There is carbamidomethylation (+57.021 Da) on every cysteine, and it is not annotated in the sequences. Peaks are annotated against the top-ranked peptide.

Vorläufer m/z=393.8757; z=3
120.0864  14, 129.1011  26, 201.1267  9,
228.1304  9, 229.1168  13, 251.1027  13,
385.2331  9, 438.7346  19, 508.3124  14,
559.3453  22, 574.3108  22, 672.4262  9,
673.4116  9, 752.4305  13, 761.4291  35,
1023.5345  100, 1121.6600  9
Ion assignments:
- y6, 761.43
- y7²⁺ +D, 438.73
- y8 +F, 1023.53
- a2, 129.10
- int DL, 229.12
Peptide: GVFDLDTTRR
Est. probability: 0.90
PTMs: none | Calculated mass: 1178.6044 Da | Explained intensity: 56% | Bond coverage: 3 of 9 | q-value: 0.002 | Species: Mus musculus | Residues the ladder does not order: G1-V2, L5-R10

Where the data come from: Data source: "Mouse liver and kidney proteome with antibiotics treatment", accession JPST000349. organism=Mus musculus. The sample: material: liver. The enzyme used for digestion was trypsin. Instrument | TripleTOF 5600.